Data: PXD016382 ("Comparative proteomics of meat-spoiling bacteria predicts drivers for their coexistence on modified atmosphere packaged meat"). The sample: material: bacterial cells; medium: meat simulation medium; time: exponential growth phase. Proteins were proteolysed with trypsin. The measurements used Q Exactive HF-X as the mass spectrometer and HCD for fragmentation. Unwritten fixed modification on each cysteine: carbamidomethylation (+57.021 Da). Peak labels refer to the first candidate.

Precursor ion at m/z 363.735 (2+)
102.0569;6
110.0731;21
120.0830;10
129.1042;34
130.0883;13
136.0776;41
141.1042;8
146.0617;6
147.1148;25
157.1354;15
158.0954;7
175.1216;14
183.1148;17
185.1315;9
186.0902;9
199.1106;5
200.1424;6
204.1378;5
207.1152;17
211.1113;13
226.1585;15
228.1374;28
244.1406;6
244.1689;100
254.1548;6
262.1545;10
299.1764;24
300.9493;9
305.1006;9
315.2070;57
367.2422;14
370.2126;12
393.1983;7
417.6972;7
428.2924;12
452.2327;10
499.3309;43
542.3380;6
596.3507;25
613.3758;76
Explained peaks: [(147.1148, "y1 +K"), (244.1689, "y2 +P"), (315.2070, "y3 +A"), (428.2924, "y4 +I"), (499.3309, "y5 +A"), (613.3758, "y6 +N"), (228.1374, "b2 +IN"), (299.1764, "b3 +A"), (129.1042, "y1-H2O"), (130.0883, "y1-NH3"), (226.1585, "y2-H2O"), (596.3507, "y6-NH3"), (211.1113, "b2-NH3"), (200.1424, "a2"), (157.1354, "AI-CO internal"), (158.0954, "NA-CO internal"), (185.1315, "AI internal"), (186.0902, "NA internal"), (370.2126, "NAIA internal")]
Matches:
- INAIAPK, firm
Elemental formula: C33H59N9O9
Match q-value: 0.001
Neutral mass: 725.455 Da
Order not fixed by the main ion series: none